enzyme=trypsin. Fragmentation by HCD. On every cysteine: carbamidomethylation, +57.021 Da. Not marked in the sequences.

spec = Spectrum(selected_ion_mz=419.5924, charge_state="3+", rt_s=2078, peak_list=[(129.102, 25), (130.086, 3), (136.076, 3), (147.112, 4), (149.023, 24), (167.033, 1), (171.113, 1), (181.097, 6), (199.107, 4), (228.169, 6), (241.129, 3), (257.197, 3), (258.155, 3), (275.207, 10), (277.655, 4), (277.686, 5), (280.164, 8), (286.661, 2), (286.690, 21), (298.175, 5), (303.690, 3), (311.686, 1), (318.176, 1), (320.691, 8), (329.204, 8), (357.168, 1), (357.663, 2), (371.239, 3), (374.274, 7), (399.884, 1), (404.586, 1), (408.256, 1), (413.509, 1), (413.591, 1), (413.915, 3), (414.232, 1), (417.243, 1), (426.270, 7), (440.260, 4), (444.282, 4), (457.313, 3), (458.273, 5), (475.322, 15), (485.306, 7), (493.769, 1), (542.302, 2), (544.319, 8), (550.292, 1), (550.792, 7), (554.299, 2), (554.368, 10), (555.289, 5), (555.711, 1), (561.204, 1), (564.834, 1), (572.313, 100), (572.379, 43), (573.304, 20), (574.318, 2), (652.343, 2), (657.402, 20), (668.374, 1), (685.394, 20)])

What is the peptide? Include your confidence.
- TRISNLPTVKK - 0.99

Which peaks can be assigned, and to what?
{"572.313": "b5", "572.379": "y5", "129.102": "y1-H2O", "286.690": "y5++", "657.402": "a6", "685.394": "b6", "475.322": "y4", "554.368": "y5-H2O", "275.207": "y2", "280.164": "internal PTV-H2O", "544.319": "a5", "426.270": "internal PTVK", "374.274": "y3", "181.097": "internal PT-H2O", "228.169": "internal VK", "458.273": "b4", "298.175": "internal PTV", "277.686": "y5-H2O++", "555.289": "b5-NH3", "199.107": "internal PT", "147.112": "y1", "440.260": "b4-H2O", "277.655": "b5-H2O++", "457.313": "y4-H2O", "241.129": "b2-NH3", "258.155": "b2", "130.086": "y1-NH3", "413.915": "prec-NH3+++", "257.197": "y2-H2O", "371.239": "b3", "286.661": "b5++", "554.299": "b5-H2O", "171.113": "internal PT-CO", "668.374": "b6-NH3", "413.591": "prec-H2O+++"}

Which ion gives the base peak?
The signal at m/z 572.313 is annotated b5: the first 5 residues (TRISN), charge 1+.

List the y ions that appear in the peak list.
y1, y2, y3, y4 and y5.

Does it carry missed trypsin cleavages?
Count: 2. Location: after R2 and K10.